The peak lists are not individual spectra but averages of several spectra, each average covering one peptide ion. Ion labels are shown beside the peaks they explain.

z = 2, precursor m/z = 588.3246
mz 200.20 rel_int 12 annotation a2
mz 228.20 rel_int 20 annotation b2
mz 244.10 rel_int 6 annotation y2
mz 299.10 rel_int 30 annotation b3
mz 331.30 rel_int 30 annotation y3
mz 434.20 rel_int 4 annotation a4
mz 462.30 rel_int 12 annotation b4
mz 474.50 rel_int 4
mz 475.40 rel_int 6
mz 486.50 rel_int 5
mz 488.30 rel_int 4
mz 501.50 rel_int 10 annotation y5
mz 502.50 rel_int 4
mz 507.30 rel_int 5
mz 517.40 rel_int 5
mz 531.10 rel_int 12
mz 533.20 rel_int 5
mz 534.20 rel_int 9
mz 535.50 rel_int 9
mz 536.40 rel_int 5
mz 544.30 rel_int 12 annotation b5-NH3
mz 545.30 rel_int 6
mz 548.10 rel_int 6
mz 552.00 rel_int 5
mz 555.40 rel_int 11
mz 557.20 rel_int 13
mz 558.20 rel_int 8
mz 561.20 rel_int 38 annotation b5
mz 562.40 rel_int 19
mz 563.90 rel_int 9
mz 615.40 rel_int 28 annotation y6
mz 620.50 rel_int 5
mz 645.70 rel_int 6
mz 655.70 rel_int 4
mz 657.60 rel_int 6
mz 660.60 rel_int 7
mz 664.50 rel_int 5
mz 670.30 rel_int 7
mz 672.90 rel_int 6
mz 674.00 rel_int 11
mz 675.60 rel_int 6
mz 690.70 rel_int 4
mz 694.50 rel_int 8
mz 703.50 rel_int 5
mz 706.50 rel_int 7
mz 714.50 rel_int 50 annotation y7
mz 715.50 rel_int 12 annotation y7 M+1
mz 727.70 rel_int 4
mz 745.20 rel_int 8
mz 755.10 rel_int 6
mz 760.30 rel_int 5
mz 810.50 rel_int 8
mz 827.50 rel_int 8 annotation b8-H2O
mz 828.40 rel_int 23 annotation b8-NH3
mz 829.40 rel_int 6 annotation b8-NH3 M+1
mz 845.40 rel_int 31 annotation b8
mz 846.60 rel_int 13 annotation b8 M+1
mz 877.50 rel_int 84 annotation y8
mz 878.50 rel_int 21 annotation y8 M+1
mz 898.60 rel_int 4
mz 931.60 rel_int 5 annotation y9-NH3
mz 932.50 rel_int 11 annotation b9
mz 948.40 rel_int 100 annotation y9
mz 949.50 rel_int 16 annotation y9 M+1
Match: NLAYVNGLSPK
Estimated probability: 0.99
Modifications: none
Protein match: Putative general negative regulator of transcription C16C9.04c (SPAC16C9.04c, Q09818)
Residues: 116-126

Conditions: Sample: Schizosaccharomyces pombe. How were the ions fragmented? By CID. Low-resolution MS/MS; allow 0.5 m/z on fragment masses.